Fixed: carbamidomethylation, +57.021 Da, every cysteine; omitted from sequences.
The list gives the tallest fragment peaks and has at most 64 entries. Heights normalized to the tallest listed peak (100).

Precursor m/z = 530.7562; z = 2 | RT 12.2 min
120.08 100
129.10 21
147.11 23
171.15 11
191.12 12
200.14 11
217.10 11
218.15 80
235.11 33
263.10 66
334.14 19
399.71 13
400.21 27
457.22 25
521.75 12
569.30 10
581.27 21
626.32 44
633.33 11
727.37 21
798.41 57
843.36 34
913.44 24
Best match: FDATGHVDAK (confidence 0.99)
Elemental formula: C46H69N13O16; Intensity explained: 86%; Precursor neutral mass: 1059.498 Da
Assignments: 120.08 is Imm-F, 218.15 is y2, 263.10 is b2, 798.41 is y8, 626.32 is y6, 843.36 is b8, 235.11 is a2, 457.22 is y9++, 913.44 is y9, 147.11 is y1, 129.10 is y1-H2O, 727.37 is y7, 334.14 is b3, 399.71 is y8++, 521.75 is prec-H2O++, 200.14 is y2-H2O, 569.30 is y5

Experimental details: Recorded for this sample: material: biological traces on historical clothing; extract: SDS-PAGE single band, trypsin digest. Protein digestion was performed with trypsin. MS/MS acquired on Orbitrap Astral.